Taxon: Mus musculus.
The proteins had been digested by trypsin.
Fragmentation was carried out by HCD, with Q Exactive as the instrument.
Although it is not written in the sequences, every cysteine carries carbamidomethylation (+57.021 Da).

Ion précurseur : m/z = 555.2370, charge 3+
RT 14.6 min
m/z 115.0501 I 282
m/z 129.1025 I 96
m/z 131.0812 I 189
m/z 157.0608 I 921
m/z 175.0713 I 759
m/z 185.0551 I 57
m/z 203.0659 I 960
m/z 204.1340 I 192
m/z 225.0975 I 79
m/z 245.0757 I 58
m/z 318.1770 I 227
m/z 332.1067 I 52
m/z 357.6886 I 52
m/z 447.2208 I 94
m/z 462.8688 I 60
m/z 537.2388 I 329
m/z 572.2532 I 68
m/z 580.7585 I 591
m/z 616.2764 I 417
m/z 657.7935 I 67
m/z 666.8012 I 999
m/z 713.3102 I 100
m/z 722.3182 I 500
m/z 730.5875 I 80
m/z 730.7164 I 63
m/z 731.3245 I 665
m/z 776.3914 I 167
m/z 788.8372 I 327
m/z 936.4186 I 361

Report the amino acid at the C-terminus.
K = lysine.

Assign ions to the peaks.
204.1340 -> y2; 318.1770 -> y3; 447.2208 -> y4; 776.3914 -> y6; 936.4186 -> y7; 537.2388 -> y8^2; 580.7585 -> y9^2; 616.2764 -> y10^2; 666.8012 -> y11^2; 731.3245 -> y12^2; 788.8372 -> y13^2; 203.0659 -> b2; 332.1067 -> b3; 129.1025 -> y1-18; 657.7935 -> y11-18^2; 722.3182 -> y12-18^2; 185.0551 -> b2-18; 175.0713 -> a2; 225.0975 -> int. SH; 245.0757 -> int. DE

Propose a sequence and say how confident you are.
SDETASHCSK(+114.04)ENGK (confident)

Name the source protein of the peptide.
C3H1-type domain-containing protein (Zc3h7a, Q3UBH9), residues 828 to 841.

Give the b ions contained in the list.
b2 and b3.

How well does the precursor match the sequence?
Theoretical m/z = 555.2374, thus error = -0.7 ppm.

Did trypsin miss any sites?
No site was missed.